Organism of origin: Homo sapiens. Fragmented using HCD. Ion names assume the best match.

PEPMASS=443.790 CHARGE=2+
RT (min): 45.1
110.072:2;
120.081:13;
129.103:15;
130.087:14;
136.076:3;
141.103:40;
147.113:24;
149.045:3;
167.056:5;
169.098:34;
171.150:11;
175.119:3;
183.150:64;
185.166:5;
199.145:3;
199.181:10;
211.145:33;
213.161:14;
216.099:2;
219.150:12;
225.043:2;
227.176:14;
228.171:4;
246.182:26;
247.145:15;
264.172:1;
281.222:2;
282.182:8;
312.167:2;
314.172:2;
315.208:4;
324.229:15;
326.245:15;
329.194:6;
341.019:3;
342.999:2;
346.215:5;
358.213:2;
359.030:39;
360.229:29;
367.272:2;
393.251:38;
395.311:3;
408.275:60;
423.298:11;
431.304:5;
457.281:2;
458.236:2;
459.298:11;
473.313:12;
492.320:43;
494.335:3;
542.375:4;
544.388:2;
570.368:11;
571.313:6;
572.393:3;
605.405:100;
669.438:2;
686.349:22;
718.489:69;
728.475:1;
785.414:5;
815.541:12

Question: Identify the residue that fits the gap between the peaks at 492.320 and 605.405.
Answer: The separation is 113.085, consistent with leucine or isoleucine (L/I) at residue mass 113.084.

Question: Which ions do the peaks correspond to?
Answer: y1 +K = 147.11; y2 +V = 246.18; y3 +F = 393.25; y4 +V = 492.32; y5 +I = 605.41; y6 +I = 718.49; y7 +P = 815.54; y7++ = 408.28; b2 +AP = 169.10; b3 +I = 282.18; b5 +IV = 494.34; y1-H2O = 129.10; y1-NH3 = 130.09; y2-H2O = 228.17; b3-H2O = 264.17; a2 = 141.10; internal PI-CO = 183.15; internal IV-CO = 185.17; internal II-CO = 199.18; internal PI = 211.15; internal IV = 213.16; internal VF-CO = 219.15; internal II = 227.18; internal VF = 247.15; internal PII = 324.23; internal IIV = 326.25; internal VFV = 346.22; internal IVF = 360.23; internal PIIV = 423.30; internal IVFV = 459.30; internal IIVF = 473.31; internal PIIVF = 570.37; internal PIIVFV = 669.44; imm. F = 120.08

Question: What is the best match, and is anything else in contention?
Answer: APIIVFVK
Chance of being right: 90%
Not ruled out: -

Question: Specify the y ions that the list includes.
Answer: y1, y2, y3, y4, y5, y6 and y7.